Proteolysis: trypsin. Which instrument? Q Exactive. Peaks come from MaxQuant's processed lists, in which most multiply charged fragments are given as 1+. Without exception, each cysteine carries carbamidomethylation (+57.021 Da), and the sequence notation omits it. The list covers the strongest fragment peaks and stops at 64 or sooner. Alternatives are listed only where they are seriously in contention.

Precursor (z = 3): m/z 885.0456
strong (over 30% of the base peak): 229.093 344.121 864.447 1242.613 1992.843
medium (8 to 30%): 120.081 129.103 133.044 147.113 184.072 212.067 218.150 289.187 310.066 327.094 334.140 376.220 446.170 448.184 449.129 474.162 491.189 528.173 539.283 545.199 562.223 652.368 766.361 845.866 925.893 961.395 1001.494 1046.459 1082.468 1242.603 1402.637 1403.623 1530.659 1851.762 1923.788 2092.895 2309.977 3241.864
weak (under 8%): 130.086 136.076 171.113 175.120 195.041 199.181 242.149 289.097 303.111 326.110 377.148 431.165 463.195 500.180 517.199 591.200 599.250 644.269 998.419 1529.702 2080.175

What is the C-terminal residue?
K (lysine).

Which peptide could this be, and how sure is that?
NNDFAVAACCGACPGSHPDLYSAAK
Probability: 99%

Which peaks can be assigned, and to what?
147.113 -> y_1; 218.150 -> y_2; 289.187 -> y_3; 376.220 -> y_4; 539.283 -> y_5; 652.368 -> y_6; 864.447 -> y_8; 1242.613 -> y_12; 1402.637 -> y_13; 845.866 -> y_16++; 925.893 -> y_17++; 961.395 -> y_18++; 1992.843 -> y_19; 1046.459 -> y_20++; 229.093 -> b_2; 344.121 -> b_3; 491.189 -> b_4; 562.223 -> b_5; 129.103 -> y_1-H2O; 130.086 -> y_1-NH3; 212.067 -> b_2-NH3; 326.110 -> b_3-H2O; 327.094 -> b_3-NH3; 474.162 -> b_4-NH3; 545.199 -> b_5-NH3; 644.269 -> b_6-NH3; 463.195 -> a_4; 171.113 -> int. AV; 242.149 -> int. AVA; 289.097 -> int. CGA; 303.111 -> int. AAC; 334.140 -> int. DFA; 377.148 -> int. NDF; 448.184 -> int. NDFA; 449.129 -> int. ACCG; 120.081 -> Imm-F; 133.044 -> Imm-C(cam); 136.076 -> Imm-Y

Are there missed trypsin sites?
Missed sites: 0.

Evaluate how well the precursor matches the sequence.
The error is -0.2 ppm relative to the theoretical m/z of 885.0458.

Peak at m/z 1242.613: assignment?
The m/z 1242.613 peak is y_12, meaning the last 12 residues (PGSHPDLYSAAK), charge 1+.